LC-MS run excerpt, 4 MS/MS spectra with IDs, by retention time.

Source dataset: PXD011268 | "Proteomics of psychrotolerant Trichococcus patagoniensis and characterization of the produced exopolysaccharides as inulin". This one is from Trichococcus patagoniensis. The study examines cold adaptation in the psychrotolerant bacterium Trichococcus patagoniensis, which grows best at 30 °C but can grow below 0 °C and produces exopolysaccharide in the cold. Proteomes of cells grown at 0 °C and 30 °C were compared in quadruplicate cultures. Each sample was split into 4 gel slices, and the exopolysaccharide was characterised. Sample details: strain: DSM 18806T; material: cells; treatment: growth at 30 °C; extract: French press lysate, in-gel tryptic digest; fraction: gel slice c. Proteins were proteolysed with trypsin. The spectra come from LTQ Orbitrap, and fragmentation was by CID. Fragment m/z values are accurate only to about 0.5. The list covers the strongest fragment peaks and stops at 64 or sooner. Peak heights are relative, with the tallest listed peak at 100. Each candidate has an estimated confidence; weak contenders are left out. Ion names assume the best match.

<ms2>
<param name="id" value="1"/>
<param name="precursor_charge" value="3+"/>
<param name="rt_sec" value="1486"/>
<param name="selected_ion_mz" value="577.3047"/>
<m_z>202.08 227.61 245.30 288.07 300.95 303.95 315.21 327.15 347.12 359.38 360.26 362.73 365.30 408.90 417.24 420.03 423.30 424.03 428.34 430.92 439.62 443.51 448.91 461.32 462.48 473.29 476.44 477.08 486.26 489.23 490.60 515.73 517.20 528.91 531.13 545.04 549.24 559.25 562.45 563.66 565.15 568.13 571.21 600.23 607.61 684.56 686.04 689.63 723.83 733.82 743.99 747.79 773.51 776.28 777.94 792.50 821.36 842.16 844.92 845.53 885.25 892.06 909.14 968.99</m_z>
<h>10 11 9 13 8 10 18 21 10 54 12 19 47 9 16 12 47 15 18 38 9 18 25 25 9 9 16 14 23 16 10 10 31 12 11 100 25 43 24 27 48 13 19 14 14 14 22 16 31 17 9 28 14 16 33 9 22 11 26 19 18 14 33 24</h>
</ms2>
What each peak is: 288.07 y2; 359.38 y3; 360.26 y3 M+1; 423.30 y8++; 443.51 b10++; 545.04 y11++; 723.83 y15++; 773.51 y16++; 845.53 y8
Matches:
1. IAVLTSGGDAPGM(+15.99)NAAIR, 90%
Formula: C72H124N22O25S | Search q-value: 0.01 | Source protein: ATP-dependent 6-phosphofructokinase (pfkA, A0A2T5ILH8) | Protein positions: 4-21 | Order not fixed by the main ion series: I1-A2, L4-G7, G8-A10, P11-A15, I17-R18

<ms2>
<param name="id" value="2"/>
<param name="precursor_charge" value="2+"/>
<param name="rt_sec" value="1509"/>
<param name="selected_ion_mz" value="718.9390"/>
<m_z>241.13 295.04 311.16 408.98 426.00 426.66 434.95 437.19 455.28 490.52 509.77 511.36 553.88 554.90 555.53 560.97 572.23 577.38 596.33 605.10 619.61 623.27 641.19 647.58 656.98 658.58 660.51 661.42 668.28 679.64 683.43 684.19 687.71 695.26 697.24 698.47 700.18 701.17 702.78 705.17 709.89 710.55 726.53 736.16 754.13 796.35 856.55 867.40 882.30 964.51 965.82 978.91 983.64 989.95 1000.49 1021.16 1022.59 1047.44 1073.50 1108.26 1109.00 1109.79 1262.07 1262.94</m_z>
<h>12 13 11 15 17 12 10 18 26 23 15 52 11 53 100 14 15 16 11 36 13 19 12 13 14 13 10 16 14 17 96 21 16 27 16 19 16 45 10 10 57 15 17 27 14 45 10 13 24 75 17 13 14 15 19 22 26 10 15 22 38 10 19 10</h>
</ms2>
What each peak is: 511.36 y10++; 555.53 y5; 641.19 b8; 668.28 y14++; 683.43 y6; 709.89 prec-H2O++; 736.16 b9-H2O; 754.13 b9; 796.35 y7; 867.40 y8; 882.30 b10; 964.51 y9
Matches:
1. TGGLSGPAIKPVAIR, 99%
Formula: C64H113N19O18 | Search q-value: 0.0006 | Source protein: Dihydroorotate dehydrogenase (pyrD, A0A2T5IL19) | Protein positions: 212-226 | Order not fixed by the main ion series: G2-S5, P11-R15

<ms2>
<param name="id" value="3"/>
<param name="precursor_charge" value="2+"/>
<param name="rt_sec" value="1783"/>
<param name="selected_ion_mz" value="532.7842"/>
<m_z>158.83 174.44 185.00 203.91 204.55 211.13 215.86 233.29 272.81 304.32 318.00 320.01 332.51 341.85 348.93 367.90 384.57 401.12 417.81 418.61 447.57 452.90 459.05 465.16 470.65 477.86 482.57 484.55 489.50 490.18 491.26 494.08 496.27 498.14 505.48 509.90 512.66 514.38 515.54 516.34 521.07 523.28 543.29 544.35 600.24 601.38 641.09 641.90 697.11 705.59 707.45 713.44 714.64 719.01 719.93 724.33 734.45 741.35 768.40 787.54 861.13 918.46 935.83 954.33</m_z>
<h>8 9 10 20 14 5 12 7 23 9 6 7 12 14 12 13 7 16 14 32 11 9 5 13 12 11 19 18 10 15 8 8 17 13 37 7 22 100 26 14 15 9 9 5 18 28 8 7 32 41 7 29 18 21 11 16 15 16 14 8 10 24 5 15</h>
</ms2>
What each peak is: 465.16 b4; 543.29 y6; 600.24 y7; 601.38 b6-H2O; 713.44 y8; 918.46 b10
Matches:
1. FGFIGPNGAGK, 85%
2. something else, 15%
Formula: C50H73N13O13 | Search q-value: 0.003 | Source protein: ABC-2 type transport system ATP-binding protein (C8U37_111100, A0A2T5IJL6) | Protein positions: 32-42 | Order not fixed by the main ion series: F1-F3, P6-G10

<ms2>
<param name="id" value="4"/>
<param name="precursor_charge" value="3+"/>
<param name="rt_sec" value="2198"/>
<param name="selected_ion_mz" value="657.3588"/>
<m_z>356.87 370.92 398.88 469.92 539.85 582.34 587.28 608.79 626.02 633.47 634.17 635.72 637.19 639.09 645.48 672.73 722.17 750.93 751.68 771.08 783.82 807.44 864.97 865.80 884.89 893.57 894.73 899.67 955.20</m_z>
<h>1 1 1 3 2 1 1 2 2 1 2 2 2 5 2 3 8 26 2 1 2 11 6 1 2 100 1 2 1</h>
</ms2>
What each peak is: 469.92 b5; 672.73 y11++; 722.17 y12++; 750.93 y13++; 807.44 y14++; 864.97 y15++; 893.57 y16++
Matches:
1. ALGDLGVDYVIIGHSERR, 90%
Formula: C86H140N26O27 | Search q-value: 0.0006 | Source protein: Triosephosphate isomerase (tpiA, A0A2T5IN60) | Protein positions: 82-99 | Order not fixed by the main ion series: A1-L2, D8-R18